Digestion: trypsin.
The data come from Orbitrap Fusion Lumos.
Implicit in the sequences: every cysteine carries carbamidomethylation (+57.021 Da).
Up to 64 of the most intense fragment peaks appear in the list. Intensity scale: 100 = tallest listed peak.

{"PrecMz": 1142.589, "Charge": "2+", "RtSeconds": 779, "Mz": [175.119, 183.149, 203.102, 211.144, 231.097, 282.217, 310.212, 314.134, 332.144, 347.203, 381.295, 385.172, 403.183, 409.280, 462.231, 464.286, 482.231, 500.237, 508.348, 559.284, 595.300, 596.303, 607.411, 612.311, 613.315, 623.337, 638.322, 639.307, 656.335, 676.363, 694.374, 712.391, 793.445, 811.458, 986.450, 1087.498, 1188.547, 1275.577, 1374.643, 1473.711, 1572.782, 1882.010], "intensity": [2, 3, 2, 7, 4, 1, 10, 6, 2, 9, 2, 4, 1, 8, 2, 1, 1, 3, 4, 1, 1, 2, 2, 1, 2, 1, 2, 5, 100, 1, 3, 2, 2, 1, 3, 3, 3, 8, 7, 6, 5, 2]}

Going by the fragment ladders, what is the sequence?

From precursor m/z 1142.589 and charge 2+, the neutral mass comes to 2283.163 Da.

y series from the C-terminal end, starting value H2O + H+ (19.018):
y1 175.119: +156.101 = R
y3 347.203: +172.084 = maybe A + T; order not shown
y4 462.231: +115.028 = D
y5 559.284: +97.053 = P
y6 656.335: +97.051 = P
y ion 986.450: +330.115 = a gap of unknown composition
y ion 1087.498: +101.048 = T
y ion 1188.547: +101.049 = T
y ion 1275.577: +87.030 = S
y ion 1374.643: +99.066 = V
y ion 1473.711: +99.068 = V
y ion 1572.782: +99.071 = V
Remaining mass between the last y ion and MH+: 711.39 = a gap of unknown composition

Reading from the N-terminal end, the b series starts at a proton (1.007):
b2 231.097: +230.090 = maybe E + T, or M + V; order not shown
b3 332.144: +101.047 = T
b4 403.183: +71.039 = A
b5 500.237: +97.054 = P
b6 613.315: +113.078 = L/I
b7 712.391: +99.076 = V
b8 811.458: +99.067 = V

The steps fix [230.090]TAPLVVVVSTT[330.115]PPD[172.084]R, where a mass stands for residues that they leave open. Read L as L or I.

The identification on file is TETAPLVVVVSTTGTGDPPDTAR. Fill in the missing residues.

- TE: calculated 230.090, observed 230.090
- GTGD: calculated 330.118, observed 330.115
- TA: calculated 172.085, observed 172.084
Calculated mass 2283.159 Da; observed 2283.163 Da.

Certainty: 99%
Fragment assignments:
| m/z | ion |
|---|---|
| 175.119 | y_1 |
| 183.149 | int(PL-CO) |
| 203.102 | a_2 |
| 211.144 | int(PL) |
| 231.097 | b_2 |
| 310.212 | int(PLV) |
| 314.134 | b_3-H2O |
| 332.144 | b_3 |
| 347.203 | y_3 |
| 385.172 | b_4-H2O |
| 403.183 | b_4 |
| 409.280 | int(PLVV) |
| 462.231 | y_4 |
| 500.237 | b_5 |
| 508.348 | int(PLVVV) |
| 559.284 | y_5 |
| 595.300 | b_6-H2O |
| 613.315 | b_6 |
| 638.322 | y_6-H2O |
| 639.307 | y_6-NH3 |
| 656.335 | y_6 |
| 694.374 | b_7-H2O |
| 712.391 | b_7 |
| 793.445 | b_8-H2O |
| 811.458 | b_8 |
| 986.450 | y_10 |
| 1087.498 | y_11 |
| 1188.547 | y_12 |
| 1275.577 | y_13 |
| 1374.643 | y_14 |
| 1473.711 | y_15 |
| 1572.782 | y_16 |